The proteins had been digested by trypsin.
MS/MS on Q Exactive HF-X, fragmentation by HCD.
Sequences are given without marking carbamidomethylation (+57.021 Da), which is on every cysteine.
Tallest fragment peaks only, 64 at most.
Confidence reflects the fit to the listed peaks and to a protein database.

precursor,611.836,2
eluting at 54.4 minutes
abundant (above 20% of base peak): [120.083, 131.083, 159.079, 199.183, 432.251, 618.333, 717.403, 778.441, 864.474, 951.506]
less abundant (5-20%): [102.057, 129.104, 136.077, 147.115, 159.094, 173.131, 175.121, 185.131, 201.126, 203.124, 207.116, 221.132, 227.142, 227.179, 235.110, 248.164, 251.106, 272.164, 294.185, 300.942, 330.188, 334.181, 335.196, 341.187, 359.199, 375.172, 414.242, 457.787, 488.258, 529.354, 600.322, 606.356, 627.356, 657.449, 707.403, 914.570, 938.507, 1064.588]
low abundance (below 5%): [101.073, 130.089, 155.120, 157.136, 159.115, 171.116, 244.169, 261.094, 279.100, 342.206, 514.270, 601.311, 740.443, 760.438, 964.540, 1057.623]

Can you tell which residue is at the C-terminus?
K, lysine.

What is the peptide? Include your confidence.
SAISFVWPSTK
Probability correct: 99%
Other candidates: none found

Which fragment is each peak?
y4	432.251
y8	951.506
y5	618.333
b2	159.079
a2	131.083
y7	864.474
y6	717.403
F immonium	120.083
internal IS	201.126
y1-H2O	129.104
b3	272.164
y2	248.164
y1	147.115
y4-H2O	414.242
b4-H2O	341.187
internal SF	235.110
internal IS-CO	173.131
internal SFV	334.181
y5-H2O	600.322
y9	1064.588
b4	359.199
W immonium	159.094
y3	335.196
internal AI	185.131
internal SF-CO	207.116
b5-H2O	488.258
y1-NH3	130.089
internal AI-CO	157.136
y5-NH3	601.311
a3	244.169

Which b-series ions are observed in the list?
b2, b3 and b4.

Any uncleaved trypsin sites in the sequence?
The peptide contains none.